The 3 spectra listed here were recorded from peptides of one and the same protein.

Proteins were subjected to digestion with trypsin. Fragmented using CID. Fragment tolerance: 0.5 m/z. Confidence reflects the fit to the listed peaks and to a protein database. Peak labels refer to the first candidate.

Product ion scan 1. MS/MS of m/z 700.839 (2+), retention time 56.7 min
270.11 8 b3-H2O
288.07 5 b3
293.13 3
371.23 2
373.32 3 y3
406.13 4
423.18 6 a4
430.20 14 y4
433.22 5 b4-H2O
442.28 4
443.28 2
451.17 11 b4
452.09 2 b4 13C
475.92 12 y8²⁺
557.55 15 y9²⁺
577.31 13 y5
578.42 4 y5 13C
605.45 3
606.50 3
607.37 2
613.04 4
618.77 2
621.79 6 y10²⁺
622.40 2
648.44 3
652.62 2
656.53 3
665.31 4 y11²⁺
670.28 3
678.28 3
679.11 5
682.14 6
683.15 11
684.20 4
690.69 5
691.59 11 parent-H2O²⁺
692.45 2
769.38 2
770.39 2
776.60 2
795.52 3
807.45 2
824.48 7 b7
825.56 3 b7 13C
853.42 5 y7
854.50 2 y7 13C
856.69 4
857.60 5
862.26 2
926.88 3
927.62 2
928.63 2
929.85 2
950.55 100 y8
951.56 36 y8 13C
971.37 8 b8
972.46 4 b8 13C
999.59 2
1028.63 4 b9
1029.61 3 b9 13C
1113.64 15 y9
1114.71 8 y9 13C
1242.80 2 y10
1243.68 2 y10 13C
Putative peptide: ASEYPYIFGPEK 0.99

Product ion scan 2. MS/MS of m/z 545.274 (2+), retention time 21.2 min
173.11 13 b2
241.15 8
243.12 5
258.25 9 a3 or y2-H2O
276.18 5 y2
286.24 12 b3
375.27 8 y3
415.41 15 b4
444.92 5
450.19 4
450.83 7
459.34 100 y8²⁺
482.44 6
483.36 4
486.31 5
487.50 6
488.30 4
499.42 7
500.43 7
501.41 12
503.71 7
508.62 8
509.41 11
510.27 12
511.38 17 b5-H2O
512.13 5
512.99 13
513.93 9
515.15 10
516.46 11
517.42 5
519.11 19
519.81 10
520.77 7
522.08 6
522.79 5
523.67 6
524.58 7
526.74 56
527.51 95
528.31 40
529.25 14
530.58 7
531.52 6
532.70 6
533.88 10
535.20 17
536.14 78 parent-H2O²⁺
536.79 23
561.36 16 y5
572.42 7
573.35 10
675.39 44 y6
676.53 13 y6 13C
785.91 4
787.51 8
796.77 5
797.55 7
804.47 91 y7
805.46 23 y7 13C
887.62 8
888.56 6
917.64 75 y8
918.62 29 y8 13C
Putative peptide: TAIENGEVEK 0.99

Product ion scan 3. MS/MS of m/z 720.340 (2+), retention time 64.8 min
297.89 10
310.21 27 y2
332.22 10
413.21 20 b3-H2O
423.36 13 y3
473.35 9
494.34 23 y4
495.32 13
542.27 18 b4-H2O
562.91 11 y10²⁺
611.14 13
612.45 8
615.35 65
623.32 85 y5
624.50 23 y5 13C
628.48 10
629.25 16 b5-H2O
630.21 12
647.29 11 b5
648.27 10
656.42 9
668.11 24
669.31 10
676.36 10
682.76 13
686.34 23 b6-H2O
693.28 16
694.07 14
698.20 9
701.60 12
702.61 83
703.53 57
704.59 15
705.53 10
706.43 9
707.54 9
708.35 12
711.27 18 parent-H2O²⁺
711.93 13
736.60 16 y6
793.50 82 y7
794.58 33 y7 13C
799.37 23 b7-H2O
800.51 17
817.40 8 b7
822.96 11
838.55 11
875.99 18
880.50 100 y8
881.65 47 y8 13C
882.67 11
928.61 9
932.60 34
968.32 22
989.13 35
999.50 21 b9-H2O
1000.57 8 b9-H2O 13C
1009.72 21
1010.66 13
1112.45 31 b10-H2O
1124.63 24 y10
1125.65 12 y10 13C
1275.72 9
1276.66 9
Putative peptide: EWDESGIEALYK 0.99

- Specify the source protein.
  Uncharacterized protein (SAMN02745229_03674, A0A1M6E648, Butyrivibrio fibrisolvens).

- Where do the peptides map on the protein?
  ASEYPYIFGPEK (166-177), TAIENGEVEK (746-755), EWDESGIEALYK (855-866).

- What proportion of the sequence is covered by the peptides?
  The covered part amounts to 34 of 971 residues (4%).